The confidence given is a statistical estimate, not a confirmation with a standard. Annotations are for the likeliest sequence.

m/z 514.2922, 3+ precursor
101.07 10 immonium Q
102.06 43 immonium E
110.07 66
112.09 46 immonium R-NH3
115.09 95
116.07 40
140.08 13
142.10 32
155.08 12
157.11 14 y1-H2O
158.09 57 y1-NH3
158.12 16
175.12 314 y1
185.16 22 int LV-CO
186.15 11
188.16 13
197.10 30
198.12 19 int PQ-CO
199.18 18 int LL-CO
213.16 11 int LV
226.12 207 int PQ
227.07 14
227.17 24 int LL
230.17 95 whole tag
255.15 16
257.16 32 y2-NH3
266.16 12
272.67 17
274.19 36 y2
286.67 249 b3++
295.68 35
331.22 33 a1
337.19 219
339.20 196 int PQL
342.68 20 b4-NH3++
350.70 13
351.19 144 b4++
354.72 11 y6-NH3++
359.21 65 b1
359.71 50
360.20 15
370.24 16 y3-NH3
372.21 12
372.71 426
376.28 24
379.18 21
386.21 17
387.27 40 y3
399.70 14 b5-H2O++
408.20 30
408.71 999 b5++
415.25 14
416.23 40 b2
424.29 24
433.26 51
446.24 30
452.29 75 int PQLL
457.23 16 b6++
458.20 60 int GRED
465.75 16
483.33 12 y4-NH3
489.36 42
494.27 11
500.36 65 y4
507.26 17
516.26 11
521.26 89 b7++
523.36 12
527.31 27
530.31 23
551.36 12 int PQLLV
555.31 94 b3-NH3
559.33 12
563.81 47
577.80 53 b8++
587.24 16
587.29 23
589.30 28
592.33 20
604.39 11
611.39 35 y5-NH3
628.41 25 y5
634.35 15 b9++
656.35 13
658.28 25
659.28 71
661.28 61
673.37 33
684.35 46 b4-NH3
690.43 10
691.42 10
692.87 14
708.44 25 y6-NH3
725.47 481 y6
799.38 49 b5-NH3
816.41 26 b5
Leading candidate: (tmt)-EGREDPQLLVR (confidence 99%)
Modified residues: a TMT 6/10/11-plex tag on the N-terminus; Elemental formula: C63[13C]4H114N19[15N]O21; Precursor error: -1.6 ppm; Intensity explained: 67%; Termini: one end was not made by the enzyme; Order not shown by the fragments: none

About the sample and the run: Source species: Mus musculus. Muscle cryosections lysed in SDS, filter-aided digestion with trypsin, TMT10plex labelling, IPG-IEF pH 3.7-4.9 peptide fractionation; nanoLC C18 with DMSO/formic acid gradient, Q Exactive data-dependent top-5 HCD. The sample: strain: C57BL/6 background; material: tibialis anterior muscle; health: mixed: healthy and Duchenne muscular dystrophy models; multiplexed genotypes: wild type, mdx, mdx52 (3 mice each); fraction: IEF fraction 51. The digestion used trypsin. The spectra come from Q Exactive, and fragmentation was by HCD.